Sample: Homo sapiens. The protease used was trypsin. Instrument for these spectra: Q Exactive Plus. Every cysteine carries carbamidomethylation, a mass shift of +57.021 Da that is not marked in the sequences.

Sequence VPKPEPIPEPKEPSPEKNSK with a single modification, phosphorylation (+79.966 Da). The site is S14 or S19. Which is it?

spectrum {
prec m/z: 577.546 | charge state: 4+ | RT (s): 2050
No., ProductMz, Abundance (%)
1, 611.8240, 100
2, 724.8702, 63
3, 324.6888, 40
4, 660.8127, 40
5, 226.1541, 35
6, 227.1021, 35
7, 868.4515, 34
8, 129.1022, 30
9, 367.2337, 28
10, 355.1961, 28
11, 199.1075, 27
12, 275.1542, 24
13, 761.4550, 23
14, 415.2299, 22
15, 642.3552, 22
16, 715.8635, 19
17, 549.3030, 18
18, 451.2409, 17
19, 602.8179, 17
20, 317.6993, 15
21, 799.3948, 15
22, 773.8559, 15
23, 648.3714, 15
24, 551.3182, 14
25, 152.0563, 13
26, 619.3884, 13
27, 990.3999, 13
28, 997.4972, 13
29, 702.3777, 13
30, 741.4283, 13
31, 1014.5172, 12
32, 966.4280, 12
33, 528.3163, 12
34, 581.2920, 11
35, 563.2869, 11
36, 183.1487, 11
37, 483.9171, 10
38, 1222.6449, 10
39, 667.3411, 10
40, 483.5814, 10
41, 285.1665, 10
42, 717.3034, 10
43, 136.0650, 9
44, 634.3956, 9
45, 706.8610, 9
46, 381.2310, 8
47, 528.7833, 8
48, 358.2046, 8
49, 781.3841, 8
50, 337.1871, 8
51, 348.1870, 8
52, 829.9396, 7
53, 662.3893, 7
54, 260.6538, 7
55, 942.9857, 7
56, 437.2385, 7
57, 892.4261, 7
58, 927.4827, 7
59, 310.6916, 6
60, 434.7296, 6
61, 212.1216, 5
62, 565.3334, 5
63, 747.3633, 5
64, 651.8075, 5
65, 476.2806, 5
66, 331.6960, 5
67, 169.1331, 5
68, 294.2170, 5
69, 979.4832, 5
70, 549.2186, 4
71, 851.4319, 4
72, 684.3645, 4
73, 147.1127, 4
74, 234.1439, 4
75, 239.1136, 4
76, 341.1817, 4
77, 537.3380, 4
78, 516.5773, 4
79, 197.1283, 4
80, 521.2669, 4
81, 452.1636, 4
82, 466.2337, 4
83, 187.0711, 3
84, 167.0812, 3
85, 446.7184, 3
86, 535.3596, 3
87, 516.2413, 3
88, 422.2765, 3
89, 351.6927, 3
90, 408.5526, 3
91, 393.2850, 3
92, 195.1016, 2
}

The site turns out to be S14: VPKPEPIPEPKEPS(+79.97)PEKNSK. The modification must be on S14, not on S19, to fit y3 at 348.1870, y4 at 476.2806 and y6 at 702.3777.

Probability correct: 99%
What each peak is:
* 611.8240 = y11-H3PO4(2+)
* 724.8702 = y13-H3PO4(2+)
* 324.6888 = b6(2+)
* 660.8127 = y11(2+)
* 226.1541 = int PK
* 227.1021 = int PE
* 868.4515 = y8-H3PO4
* 129.1022 = y1-H2O
* 355.1961 = int KPE
* 199.1075 = int PE-CO
* 761.4550 = b7
* 549.3030 = int PKPEP
* 773.8559 = y13(2+)
* 648.3714 = b6
* 551.3182 = b5
* 997.4972 = y9-H3PO4
* 702.3777 = y6
* 966.4280 = y8
* 581.2920 = int PEPKE
* 1222.6449 = y11-H3PO4
* 381.2310 = b7(2+)
* 337.1871 = int KPE-H2O
* 348.1870 = y3
* 829.9396 = y15-H3PO4(2+)
* 662.3893 = int PKPEPI
* 942.9857 = y17-H3PO4(2+)
* 437.2385 = int PEPI
* 434.7296 = y8-H3PO4(2+)
* 651.8075 = y11-H2O(2+)
* 476.2806 = y4
* 169.1331 = a2
* 684.3645 = y6-H2O
* 147.1127 = y1
* 234.1439 = y2
* 516.5773 = y13(3+)+i
* 197.1283 = b2
* 516.2413 = y13(3+)
* 422.2765 = b4
* 351.6927 = y6(2+)